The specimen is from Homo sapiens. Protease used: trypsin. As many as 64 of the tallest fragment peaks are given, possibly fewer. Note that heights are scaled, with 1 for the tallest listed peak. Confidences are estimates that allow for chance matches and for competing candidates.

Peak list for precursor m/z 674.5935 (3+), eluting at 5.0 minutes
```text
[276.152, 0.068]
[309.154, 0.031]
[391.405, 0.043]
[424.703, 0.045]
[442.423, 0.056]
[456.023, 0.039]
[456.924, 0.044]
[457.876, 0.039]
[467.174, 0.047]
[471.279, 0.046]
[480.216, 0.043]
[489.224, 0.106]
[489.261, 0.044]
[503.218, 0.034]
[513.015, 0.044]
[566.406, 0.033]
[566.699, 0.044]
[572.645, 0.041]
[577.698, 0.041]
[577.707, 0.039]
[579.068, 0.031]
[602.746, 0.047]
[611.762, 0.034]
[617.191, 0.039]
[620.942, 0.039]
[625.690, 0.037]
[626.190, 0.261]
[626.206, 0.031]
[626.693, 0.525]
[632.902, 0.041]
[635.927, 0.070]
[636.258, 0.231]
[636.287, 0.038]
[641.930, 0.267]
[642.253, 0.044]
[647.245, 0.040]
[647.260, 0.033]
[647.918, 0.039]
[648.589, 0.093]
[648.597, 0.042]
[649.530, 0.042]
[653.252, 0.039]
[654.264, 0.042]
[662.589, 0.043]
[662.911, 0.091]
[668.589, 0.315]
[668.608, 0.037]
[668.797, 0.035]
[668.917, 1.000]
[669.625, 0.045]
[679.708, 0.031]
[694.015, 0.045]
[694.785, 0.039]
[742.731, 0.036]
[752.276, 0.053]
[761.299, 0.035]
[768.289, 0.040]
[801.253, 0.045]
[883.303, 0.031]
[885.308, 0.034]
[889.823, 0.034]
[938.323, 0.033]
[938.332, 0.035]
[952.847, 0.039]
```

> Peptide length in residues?
The peptide is 16 residues long.

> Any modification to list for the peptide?
Yes, namely oxidation on M3 and phosphorylation on S5.

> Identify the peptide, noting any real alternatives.
QKM(+15.99)DS(+79.97)DEDEKEGEEEK (confidence 99%)

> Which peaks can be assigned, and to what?
668.917,prec-NH3+++
668.589,prec-H2O+++
641.930,prec-H3PO4+++
489.224,y8++
276.152,y2
752.276,y12++
602.746,b10-H3PO4++
801.253,b6
424.703,y7++
480.216,y8-H2O++
653.252,prec-CH4SO+++
938.332,y15-H2O++
938.323,b15++
883.303,y14++

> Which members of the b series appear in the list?
b6 and b15.

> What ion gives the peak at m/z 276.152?
What appears at m/z 276.152 is y2, namely the last 2 residues (EK), charge 1+.

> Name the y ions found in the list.
y2, y7, y8, y12 and y14.

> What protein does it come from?
Protein IWS1 homolog (IWS1, Q96ST2), residues 373 to 388.